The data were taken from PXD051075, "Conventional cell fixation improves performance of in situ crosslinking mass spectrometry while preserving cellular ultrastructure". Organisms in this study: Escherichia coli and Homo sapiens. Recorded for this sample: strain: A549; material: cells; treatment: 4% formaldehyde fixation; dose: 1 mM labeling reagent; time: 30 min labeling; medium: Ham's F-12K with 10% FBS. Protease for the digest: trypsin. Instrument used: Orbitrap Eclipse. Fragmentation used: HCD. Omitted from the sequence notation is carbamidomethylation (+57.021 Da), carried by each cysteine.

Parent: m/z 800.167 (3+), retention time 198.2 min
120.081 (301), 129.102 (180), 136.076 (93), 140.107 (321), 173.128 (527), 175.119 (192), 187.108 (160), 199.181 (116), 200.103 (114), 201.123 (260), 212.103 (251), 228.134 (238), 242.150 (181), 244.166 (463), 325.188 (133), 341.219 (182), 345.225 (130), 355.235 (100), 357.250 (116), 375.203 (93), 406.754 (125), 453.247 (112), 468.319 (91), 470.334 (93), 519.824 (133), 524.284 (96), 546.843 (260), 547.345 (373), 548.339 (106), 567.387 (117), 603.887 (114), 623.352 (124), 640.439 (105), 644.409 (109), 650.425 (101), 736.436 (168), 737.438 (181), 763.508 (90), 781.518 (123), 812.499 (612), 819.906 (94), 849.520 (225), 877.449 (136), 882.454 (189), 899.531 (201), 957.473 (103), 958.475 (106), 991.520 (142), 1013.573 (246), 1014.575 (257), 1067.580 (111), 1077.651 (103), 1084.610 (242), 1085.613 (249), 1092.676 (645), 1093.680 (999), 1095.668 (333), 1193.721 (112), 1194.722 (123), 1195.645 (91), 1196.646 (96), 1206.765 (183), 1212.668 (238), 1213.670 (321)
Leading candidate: LLGK[Propionyl]VTIAQGGVLPNIQAVLLPK
Probability correct: 40%
Neutral mass: 2397.479 Da
What each peak is:
* 1092.676 = y10
* 244.166 = y2
* 546.843 = y10++
* 341.219 = GK[Propionyl]V internal
* 129.102 = y1-H2O
* 325.188 = LPN internal
* 623.352 = PNIQAV internal
* 781.518 = b7
* 1194.722 = b12 M+1
* 567.387 = b5
* 199.181 = a2
* 357.250 = y3
* 453.247 = PNIQ internal
* 1193.721 = b12
* 644.409 = y12-NH3++
* 640.439 = y6
* 650.425 = b6-H2O
* 355.235 = LGK[Propionyl] internal
* 524.284 = PNIQA internal
* 470.334 = y4
* 468.319 = b4
* 763.508 = b7-H2O